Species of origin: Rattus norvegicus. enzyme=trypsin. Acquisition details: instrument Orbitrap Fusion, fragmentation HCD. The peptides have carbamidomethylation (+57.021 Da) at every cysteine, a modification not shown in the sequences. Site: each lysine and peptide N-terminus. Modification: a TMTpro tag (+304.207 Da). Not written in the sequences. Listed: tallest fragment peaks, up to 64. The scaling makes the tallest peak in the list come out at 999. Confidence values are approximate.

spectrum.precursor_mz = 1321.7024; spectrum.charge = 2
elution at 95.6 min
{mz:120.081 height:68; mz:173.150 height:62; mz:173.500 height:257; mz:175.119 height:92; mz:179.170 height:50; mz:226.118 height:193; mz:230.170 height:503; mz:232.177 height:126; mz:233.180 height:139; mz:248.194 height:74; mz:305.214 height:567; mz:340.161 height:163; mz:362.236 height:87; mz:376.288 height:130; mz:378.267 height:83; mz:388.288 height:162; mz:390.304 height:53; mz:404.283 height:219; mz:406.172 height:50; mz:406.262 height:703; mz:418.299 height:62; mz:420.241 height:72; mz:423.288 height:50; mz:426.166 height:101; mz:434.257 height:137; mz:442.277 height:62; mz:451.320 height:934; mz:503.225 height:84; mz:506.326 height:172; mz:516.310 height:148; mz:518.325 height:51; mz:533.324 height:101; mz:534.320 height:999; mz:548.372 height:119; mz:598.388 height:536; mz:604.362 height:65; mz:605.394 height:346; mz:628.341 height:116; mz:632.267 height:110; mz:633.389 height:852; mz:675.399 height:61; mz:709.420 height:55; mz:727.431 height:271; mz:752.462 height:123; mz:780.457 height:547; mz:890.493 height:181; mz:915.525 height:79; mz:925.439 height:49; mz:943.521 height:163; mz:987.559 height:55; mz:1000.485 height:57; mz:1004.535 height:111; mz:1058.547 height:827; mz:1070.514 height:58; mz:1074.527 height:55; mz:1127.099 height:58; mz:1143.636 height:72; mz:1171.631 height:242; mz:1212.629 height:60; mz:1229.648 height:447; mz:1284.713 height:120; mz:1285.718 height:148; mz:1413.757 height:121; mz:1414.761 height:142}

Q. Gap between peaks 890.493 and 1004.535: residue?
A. Measured gap 114.042 versus residue mass 114.043: a match to asparagine (N).

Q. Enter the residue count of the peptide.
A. Length: 16 residues.

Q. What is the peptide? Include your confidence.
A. TQVFYDILEPQNYEFK [99%]

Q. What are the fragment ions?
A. 451.320 y1 | 598.388 y2 | 727.431 y3 | 890.493 y4 | 1004.535 y5 | 1229.648 y7 | 406.262 b1 | 534.320 b2 | 633.389 b3 | 780.457 b4 | 943.521 b5 | 1058.547 b6 | 1171.631 b7 | 1284.713 b8 | 1413.757 b9 | 709.420 y3-H2O | 1212.629 y7-NH3 | 516.310 b2-H2O | 378.267 a1 | 506.326 a2 | 605.394 a3 | 752.462 a4 | 915.525 a5 | 1143.636 a7 | 226.118 internal PQ | 340.161 internal PQN | 406.172 internal QNY | 426.166 internal FYD | 503.225 internal PQNY | 632.267 internal PQNYE | 120.081 immonium F | 305.214 intact tag | 1285.718 b8 isotope | 1414.761 b9 isotope

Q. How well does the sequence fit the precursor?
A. The expected m/z is 1321.7035, making the error -0.9 ppm.